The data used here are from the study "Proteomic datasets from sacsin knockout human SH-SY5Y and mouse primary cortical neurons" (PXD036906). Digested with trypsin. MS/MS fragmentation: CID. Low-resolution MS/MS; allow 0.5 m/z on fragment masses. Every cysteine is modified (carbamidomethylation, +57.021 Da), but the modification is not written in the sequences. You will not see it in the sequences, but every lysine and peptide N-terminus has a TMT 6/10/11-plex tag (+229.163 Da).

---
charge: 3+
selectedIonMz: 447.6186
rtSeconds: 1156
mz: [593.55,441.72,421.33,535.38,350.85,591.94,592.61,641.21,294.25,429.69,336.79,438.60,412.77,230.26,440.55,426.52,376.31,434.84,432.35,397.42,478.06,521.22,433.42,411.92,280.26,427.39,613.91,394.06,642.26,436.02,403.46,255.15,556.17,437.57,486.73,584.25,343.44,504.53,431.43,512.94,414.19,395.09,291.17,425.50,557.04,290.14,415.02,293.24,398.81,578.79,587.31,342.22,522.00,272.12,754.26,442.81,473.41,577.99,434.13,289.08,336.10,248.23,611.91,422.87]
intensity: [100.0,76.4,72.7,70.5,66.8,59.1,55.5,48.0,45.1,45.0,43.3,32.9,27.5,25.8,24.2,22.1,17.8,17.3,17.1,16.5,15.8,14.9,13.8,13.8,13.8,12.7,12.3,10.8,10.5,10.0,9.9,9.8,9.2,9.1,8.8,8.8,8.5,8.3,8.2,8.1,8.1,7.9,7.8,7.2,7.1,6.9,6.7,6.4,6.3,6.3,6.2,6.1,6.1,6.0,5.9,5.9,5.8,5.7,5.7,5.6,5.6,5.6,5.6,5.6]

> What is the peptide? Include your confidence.
KLPASNPR
Conf.: confident

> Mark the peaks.
272.12 y2, 473.41 y4, 641.21 y6, 587.31 b1, 294.25 b1++, 350.85 b2++, 434.84 b4++, 535.38 b6++, 584.25 b7++, 255.15 y2-NH3, 441.72 p-H2O+++, 642.26 y6 isotope